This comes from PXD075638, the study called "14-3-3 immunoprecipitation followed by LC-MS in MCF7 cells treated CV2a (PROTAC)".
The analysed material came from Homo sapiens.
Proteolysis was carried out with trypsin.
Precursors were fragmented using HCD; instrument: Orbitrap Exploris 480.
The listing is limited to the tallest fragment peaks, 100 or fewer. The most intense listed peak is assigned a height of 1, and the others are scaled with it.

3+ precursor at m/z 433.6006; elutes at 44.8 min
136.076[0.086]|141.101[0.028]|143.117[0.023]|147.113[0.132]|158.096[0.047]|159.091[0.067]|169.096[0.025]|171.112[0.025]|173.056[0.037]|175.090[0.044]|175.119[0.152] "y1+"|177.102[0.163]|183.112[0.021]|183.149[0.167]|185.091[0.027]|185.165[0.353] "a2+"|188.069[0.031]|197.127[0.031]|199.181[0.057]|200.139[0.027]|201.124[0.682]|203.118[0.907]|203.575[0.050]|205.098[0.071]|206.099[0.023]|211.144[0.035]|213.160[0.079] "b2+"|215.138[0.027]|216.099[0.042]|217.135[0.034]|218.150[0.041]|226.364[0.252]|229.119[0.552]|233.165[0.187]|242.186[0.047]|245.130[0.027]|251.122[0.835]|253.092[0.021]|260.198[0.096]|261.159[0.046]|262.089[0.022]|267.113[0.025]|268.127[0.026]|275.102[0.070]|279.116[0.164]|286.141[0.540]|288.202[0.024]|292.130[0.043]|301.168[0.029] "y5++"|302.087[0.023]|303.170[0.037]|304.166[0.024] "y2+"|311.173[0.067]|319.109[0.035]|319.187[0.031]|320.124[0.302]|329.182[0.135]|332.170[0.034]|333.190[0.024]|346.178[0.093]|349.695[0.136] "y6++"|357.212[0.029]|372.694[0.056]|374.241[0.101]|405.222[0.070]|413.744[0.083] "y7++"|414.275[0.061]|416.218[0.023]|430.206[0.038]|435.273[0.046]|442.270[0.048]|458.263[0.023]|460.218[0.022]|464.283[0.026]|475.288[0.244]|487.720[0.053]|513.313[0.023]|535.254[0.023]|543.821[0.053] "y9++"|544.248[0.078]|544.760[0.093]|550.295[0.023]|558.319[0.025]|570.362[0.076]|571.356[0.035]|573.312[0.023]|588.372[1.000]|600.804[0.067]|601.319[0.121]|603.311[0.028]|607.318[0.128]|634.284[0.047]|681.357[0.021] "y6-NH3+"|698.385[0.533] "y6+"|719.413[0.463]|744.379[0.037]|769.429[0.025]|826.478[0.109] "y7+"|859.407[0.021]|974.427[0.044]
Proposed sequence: VIFIKPPSIER
Chance of being right: 0.75
Other possibilities: something else (prob. 0.25)